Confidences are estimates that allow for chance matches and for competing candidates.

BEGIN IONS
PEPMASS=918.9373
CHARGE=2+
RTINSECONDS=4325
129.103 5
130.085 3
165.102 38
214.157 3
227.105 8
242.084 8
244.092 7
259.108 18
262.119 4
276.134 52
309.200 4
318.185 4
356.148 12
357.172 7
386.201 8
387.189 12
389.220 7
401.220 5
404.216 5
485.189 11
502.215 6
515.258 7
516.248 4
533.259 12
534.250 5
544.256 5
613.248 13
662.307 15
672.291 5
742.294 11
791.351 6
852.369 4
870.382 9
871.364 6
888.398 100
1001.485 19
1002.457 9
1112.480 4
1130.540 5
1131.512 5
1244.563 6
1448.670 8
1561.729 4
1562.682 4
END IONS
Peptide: FQLGFNELPEEEQEK
Est. probability: 0.99
Monoisotopic mass: 1835.8578 Da
Cleavages seen: 11 of 14
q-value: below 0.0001
Species: Streptococcus pneumoniae
Precursor neutral mass: 1835.860 Da
Order taken from the database: F1-Q2, G4-F5, E14-K15
Fragment assignments: [(888.398, "y7"), (276.134, "b2"), (1001.485, "y8"), (259.108, "b2-NH3"), (662.307, "y5"), (613.248, "int PEEEQ"), (356.148, "int PEE"), (387.189, "y3-NH3"), (533.259, "y4"), (485.189, "int PEEE"), (742.294, "int PEEEQE"), (870.382, "y7-H2O"), (1448.670, "y12"), (386.201, "y3-H2O"), (227.105, "int PE"), (244.092, "int NE"), (515.258, "y4-H2O"), (389.220, "b3"), (1244.563, "y10"), (791.351, "y6"), (871.364, "y7-NH3"), (1130.540, "y9"), (129.103, "y1-H2O"), (404.216, "y3"), (1561.729, "b13"), (262.119, "int FN"), (318.185, "int LGF"), (130.085, "y1-NH3")]

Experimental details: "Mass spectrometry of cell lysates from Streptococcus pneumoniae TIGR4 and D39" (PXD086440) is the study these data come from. Organisms in this study: Streptococcus pneumoniae TIGR4 and Streptococcus pneumoniae D39. Recorded for this sample: strain: TIGR4; genotype: wild type; material: cell lysate; extract: size-exclusion fractions 4-5, >10 kDa, SDS-PAGE band. The protease here was trypsin. These spectra were measured on Q Exactive HF.